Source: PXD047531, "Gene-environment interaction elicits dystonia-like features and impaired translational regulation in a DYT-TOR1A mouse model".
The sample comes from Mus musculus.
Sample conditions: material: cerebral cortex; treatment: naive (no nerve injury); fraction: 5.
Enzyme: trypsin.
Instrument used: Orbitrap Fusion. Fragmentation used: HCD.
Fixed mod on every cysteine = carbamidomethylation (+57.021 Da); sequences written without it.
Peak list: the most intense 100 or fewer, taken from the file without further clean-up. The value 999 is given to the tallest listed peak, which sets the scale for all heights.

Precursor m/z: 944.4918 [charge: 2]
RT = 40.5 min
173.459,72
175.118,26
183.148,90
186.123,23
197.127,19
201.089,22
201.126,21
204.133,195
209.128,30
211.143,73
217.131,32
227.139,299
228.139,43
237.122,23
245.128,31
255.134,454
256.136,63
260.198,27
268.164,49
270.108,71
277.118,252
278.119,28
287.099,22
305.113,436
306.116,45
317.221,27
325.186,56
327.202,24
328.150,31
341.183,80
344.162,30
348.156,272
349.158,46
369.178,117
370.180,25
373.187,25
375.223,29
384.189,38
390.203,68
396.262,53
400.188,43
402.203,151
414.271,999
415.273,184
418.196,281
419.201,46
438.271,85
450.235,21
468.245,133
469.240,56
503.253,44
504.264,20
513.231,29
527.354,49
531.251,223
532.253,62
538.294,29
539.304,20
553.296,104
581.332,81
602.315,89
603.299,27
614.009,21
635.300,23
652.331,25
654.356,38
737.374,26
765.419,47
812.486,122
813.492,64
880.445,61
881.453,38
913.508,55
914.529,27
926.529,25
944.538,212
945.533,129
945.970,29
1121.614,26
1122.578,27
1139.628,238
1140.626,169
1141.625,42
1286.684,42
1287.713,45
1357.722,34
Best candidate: (+26)-EVFEAFPETPINIDIK (90%)
Modifications: an acetaldehyde adduct on the N-terminus
Theoretical neutral mass: 1886.9666 Da
Intensity explained: 36%
Backbone bonds with an ion: 8 of 15
Measured neutral mass: 1886.969 Da
Ion assignments: b2 = 255.134; a2 = 227.139; int. FEA = 348.156; y10 = 1139.628; b4 = 531.251; y10+i = 1140.626; b3 = 402.203; y7 = 812.486; int. PINID = 553.296; int. PINI = 438.271; y7+i = 813.492; b2+i = 256.136; b4+i = 532.253; int. PIN = 325.186; int. FEA+i = 349.158; a4 = 503.253; y10+2i = 1141.625; y11 = 1286.684; b3-18 = 384.189; y12 = 1357.722; int. PET = 328.150; b4-18 = 513.231; y3 = 375.223; y2 = 260.198; y10-18 = 1121.614; int. PETPIN = 652.331; b2-18 = 237.122